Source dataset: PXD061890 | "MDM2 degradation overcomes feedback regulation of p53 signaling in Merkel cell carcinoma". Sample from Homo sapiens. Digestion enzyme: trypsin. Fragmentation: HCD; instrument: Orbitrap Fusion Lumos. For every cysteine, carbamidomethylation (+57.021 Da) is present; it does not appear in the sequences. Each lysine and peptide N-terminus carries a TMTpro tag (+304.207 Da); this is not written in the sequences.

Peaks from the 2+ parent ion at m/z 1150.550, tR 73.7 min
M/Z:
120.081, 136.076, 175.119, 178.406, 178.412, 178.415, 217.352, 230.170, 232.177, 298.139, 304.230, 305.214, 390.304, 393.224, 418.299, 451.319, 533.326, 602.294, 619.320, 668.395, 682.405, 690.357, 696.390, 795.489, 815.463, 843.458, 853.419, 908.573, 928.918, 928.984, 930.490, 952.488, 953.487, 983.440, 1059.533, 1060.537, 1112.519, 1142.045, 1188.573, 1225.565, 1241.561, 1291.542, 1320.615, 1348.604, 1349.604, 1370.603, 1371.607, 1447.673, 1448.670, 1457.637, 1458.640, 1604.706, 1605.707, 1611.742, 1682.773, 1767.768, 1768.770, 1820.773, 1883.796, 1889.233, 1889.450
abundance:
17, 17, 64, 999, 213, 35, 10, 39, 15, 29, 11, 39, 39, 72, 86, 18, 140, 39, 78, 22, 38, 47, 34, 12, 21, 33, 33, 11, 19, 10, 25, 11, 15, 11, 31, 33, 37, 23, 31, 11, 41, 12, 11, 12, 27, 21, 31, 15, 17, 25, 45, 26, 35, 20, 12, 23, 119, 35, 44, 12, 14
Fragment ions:
175.119: y1
393.224: y3
619.320: y5
690.357: y6
853.419: y7
952.488: y8
1112.519: y9
1241.561: y10
1370.603: y11
1457.637: y12
1604.706: y13
1767.768: y14
418.299: b1
533.326: b2
696.390: b3
843.458: b4
930.490: b5
1059.533: b6
1188.573: b7
1348.604: b8
1447.673: b9
602.294: y5-NH3
390.304: a1
668.395: a3
815.463: a4
1320.615: a8
298.139: APE internal
120.081: imm F
136.076: imm Y
305.214: whole tag
1060.537: b6 iso1
1371.607: y11 iso1
1448.670: b9 iso1
1605.707: y13 iso1
Interpretation: LDYFSEECVYAPEAFR
Confidence: near certain
Explained intensity: 40%
Protein match: Cytoplasmic tRNA 2-thiolation protein 1 (CTU1, Q7Z7A3)
Taxon: Homo sapiens
Precursor neutral mass: 2299.085 Da